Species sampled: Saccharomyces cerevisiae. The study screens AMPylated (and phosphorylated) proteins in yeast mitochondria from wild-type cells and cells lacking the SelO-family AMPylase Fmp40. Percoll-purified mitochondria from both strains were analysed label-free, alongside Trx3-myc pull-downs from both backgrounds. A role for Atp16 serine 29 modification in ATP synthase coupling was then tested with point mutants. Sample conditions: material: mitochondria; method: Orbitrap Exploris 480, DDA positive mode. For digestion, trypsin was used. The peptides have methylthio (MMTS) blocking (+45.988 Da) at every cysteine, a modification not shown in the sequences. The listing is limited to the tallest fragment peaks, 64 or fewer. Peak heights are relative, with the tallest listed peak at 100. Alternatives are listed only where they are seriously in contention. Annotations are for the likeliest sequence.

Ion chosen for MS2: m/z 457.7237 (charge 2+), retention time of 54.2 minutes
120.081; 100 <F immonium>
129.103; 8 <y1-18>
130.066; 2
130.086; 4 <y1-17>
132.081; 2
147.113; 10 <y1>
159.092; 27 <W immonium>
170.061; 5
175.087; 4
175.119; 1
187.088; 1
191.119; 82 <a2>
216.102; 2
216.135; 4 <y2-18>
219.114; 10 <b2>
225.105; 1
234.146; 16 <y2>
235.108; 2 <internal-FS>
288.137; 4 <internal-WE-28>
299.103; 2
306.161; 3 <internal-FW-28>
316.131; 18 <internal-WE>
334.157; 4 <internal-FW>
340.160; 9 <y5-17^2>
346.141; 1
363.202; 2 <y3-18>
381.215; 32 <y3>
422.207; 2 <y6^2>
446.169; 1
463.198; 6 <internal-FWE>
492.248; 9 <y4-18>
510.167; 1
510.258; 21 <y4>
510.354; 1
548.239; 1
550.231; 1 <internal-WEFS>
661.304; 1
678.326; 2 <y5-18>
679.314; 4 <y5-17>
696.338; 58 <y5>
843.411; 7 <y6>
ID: AFWEFSK
Match confidence: confident, 99%
Close rivals: none in contention
PTMs: none
Chemical formula: C46H59N9O11
Theoretical neutral mass: 913.4334 Da
Explained intensity: 94%
Protein match: Glycerol-3-phosphate dehydrogenase, mitochondrial (GUT2, P32191)
Taxon: Saccharomyces cerevisiae
Measured neutral mass: 913.433 Da
Stretches of unproven order: none